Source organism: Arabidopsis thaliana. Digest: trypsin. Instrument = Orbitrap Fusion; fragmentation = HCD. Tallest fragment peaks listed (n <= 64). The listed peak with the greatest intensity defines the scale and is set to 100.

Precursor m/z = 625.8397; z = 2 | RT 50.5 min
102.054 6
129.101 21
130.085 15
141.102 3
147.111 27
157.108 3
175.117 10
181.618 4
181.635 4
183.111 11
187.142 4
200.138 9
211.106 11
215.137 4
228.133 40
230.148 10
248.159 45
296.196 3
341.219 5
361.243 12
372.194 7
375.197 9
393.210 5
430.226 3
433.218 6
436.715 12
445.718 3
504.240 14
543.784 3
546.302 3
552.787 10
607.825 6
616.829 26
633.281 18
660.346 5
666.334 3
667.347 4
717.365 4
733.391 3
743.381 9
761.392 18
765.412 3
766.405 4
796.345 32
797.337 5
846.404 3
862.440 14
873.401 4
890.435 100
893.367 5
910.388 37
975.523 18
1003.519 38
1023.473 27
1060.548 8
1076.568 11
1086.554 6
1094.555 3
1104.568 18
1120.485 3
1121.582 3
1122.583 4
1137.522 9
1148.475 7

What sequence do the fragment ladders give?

For precursor m/z 625.8397 and charge 2+: neutral mass 1249.665 Da.

y series, read from the C-terminus, starting from water plus a proton (19.018):
y1 147.111: +128.093 = K
y2 248.159: +101.048 = T
y3 361.243: +113.084 = L/I
Interval from the last y ion to the full peptide (MH+): 889.43 = a gap (residues unknown)

Series: b; read from: N-terminus; start: a proton (1.007):
b(n) 433.218: +432.211 = a gap (residues unknown)
b(n) 546.302: +113.084 = L/I
b(n) 660.346: +114.044 = maybe N, or G + G
b(n) 761.392: +101.046 = T
b(n) 890.435: +129.043 = E
b(n) 1003.519: +113.084 = L/I
b(n) 1104.568: +101.049 = T
Final b -> MH+ less water: 128.09 = K

Reading, N- to C-terminus: [432.211]L[114.044]TELTK (unresolved stretches are given as masses). Mass does not tell L from I, so L stands for either.

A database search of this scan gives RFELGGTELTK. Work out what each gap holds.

432.211: RFE, 432.212 by calculation
114.044: GG, 114.043 by calculation
Its calculated mass is 1249.667 Da, and the precursor gives 1249.665.

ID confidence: 99%
Peak annotations: 102.054 -> E immonium, 129.101 -> y1-H2O, 130.085 -> y1-NH3, 147.111 -> y1, 187.142 -> internal-LT-CO, 215.137 -> internal-LT, 230.148 -> y2-H2O, 248.159 -> y2, 361.243 -> y3, 372.194 -> b7-H2O²⁺, 433.218 -> b3, 436.715 -> b8-H2O²⁺, 445.718 -> b8²⁺, 543.784 -> b10-H2O²⁺, 546.302 -> b4, 552.787 -> b10²⁺, 616.829 -> p-H2O²⁺, 660.346 -> b6, 743.381 -> b7-H2O, 761.392 -> b7, 862.440 -> a8, 873.401 -> b8-NH3, 890.435 -> b8, 975.523 -> a9, 1003.519 -> b9, 1076.568 -> y10-H2O, 1086.554 -> b10-H2O, 1104.568 -> b10
Further peaks fit a co-eluting peptide: LNLNYEEAER [z=2] - 175.117 -> y1, 228.133 -> b2, 341.219 -> b3, 375.197 -> y3, 504.240 -> y4, 633.281 -> y5, 796.345 -> y6, 910.388 -> y7, 1023.473 -> y8, 1137.522 -> y9